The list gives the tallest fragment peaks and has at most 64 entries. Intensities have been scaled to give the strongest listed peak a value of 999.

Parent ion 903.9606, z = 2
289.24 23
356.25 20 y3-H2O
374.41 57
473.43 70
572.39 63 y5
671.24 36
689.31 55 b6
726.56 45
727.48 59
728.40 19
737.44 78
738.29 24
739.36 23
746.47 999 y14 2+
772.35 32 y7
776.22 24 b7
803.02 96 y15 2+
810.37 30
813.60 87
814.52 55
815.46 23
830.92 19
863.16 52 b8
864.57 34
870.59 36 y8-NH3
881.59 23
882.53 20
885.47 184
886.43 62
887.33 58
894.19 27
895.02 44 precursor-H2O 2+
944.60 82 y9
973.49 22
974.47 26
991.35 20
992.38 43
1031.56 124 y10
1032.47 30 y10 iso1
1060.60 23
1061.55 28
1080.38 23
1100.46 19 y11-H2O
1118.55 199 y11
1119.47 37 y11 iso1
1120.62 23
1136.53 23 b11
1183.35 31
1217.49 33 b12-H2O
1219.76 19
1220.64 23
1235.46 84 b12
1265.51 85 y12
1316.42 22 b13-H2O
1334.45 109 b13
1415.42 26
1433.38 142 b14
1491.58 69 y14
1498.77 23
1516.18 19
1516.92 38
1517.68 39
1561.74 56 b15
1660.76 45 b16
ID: SDIPEFSSGDTVVVQVK [0.99]
Monoisotopic mass: 1805.9047 Da; Intensity explained: 63%; Cleavages seen: 13 of 16; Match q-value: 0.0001; Observed mass: 1805.907 Da

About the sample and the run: The study covers Bathymodiolus thermophilus and Bathymodiolus azoricus. Sample conditions: material: gill tissue. Protein cleavage by trypsin. Fragment masses are of low resolution, good to about 0.5 m/z.